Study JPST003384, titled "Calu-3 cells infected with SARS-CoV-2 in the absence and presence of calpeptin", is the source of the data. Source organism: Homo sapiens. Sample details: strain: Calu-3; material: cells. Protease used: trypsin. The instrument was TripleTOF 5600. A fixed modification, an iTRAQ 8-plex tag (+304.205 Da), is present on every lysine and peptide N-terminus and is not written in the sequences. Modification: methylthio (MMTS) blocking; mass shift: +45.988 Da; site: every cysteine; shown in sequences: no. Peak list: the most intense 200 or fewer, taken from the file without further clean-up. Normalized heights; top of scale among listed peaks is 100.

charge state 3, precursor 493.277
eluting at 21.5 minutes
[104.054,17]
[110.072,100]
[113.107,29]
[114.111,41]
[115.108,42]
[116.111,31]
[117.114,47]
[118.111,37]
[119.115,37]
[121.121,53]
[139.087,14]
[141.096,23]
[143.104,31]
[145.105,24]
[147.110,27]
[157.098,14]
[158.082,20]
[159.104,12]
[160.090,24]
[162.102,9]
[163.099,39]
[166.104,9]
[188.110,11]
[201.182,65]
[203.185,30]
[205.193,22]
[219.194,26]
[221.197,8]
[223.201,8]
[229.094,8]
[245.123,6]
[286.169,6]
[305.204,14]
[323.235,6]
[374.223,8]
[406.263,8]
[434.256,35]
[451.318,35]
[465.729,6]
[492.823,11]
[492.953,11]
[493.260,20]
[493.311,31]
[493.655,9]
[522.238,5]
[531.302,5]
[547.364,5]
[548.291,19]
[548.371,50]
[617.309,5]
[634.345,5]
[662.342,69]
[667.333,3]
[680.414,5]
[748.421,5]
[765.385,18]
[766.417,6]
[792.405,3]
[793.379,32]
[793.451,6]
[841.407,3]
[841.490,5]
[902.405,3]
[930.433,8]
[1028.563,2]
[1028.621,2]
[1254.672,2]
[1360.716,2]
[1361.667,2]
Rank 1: ENNMHPK
Assignment confidence: strong
Theoretical neutral mass: 1476.7969 Da; Cleavages seen: 6 of 6; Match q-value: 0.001; Measured neutral mass: 1476.809 Da; Stretches of unproven order: none
Annotation:
- 110.07: immonium H
- 662.34: b3
- 121.12: reporter
- 548.37: y2
- 117.11: reporter
- 115.11: reporter
- 114.11: reporter
- 118.11: reporter
- 119.12: reporter
- 451.32: y1
- 434.26: b1
- 793.38: b4
- 116.11: reporter
- 113.11: reporter
- 548.29: b2
- 765.39: a4
- 104.05: immonium M
- 930.43: b5
- 229.09: NN internal
- 406.26: a1
- 465.73: b5++
- 634.35: a3